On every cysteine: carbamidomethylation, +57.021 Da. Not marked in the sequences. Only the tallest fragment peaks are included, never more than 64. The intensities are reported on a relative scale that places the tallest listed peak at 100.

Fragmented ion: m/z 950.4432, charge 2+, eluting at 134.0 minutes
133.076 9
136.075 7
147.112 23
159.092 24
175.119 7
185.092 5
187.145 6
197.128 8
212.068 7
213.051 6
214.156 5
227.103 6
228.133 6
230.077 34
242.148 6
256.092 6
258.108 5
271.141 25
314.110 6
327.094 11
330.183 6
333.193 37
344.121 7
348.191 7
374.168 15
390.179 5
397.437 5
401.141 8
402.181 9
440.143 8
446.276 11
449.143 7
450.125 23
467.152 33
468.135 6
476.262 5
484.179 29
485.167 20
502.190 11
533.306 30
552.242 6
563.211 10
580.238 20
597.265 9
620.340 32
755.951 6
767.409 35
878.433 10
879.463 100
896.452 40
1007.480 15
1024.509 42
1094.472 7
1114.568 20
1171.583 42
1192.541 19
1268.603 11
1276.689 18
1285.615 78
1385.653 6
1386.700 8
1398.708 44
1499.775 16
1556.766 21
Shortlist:
1. DNNGTINFQEFSSLWK - 99%
Molecular formula: C85H122N22O28
Calculated monoisotopic mass: 1898.8799 Da
Share of listed intensity explained: 61%
Cleavages seen: 14 of 15
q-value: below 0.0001
Order taken from the database: D1-N2
Peak assignments:
y1: 147.11
y2: 333.19
y3: 446.28
y4: 533.31
y5: 620.34
y6: 767.41
y7: 896.45
y8: 1024.51
y9: 1171.58
y10: 1285.62
y11: 1398.71
y12: 1499.78
y13: 1556.77
b2: 230.08
b3: 344.12
b4: 401.14
b5: 502.19
y7-H2O: 878.43
y8-NH3: 1007.48
y10-NH3: 1268.60
b2-H2O: 212.07
b2-NH3: 213.05
b3-NH3: 327.09
b5-H2O: 484.18
b5-NH3: 485.17
b6-H2O: 597.27
internal-IN: 228.13
internal-QE: 258.11
internal-NFQ: 390.18
internal-FQEF: 552.24
immonium W: 159.09

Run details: Source organism: Nematostella vectensis. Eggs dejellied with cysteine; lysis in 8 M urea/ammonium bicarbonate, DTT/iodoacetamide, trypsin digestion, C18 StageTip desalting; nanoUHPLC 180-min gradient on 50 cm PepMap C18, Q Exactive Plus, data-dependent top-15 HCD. Digestion protease: trypsin. Which fragmentation method? HCD.